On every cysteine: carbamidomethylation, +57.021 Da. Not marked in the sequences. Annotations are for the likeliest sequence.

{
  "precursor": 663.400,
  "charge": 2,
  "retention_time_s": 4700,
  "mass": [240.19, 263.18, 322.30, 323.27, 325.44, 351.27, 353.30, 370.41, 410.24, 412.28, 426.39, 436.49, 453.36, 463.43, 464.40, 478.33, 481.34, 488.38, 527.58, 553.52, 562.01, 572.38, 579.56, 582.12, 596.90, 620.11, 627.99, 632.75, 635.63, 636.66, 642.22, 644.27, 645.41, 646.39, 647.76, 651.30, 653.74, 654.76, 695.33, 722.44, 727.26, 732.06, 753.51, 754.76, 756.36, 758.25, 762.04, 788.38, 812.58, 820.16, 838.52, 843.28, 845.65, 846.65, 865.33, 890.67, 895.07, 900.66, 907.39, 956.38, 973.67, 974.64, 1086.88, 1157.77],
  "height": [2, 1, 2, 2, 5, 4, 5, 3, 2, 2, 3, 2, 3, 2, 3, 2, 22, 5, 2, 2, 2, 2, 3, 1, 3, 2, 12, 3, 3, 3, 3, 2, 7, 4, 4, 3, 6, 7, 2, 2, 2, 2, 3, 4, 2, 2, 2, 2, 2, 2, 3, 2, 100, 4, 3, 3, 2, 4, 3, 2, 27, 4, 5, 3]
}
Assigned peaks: y4 488.38, y7 +PLF 845.65, y8 +Q 973.67, y9 +L 1086.88, y10 +A 1157.77, y10(2+) 579.56, y11(2+) +P 627.99, b3 +APA 240.19, b4 +L 353.30, b5 +Q 481.34, b8 +PLF 838.52, b5-18 463.43, b5-17 464.40, a5 453.36, y7 isotope 846.65, y8 isotope 974.64
Match: APALQPLFSLIR, firm
Elemental formula: C63H104N16O15 | Calculated mass: 1324.7867 Da | Matched intensity: 61% | Bond coverage: 6 of 11 | From protein: Consortin (Cnst, Q8CBC4) | Protein positions: 159-170 | Precursor neutral mass: 1324.785 Da | Residues whose order the peaks leave open: P6-F8, S9-R12

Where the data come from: Source organism: Mus musculus. The sample: run type: fraction series; material: brain; extract: whole proteome, in-gel tryptic digest; fraction: 5. Proteolysis was carried out with trypsin. The mass spectrometer used was LTQ Orbitrap, with CID as the fragmentation method. Expect fragment mass errors of up to 0.5 m/z.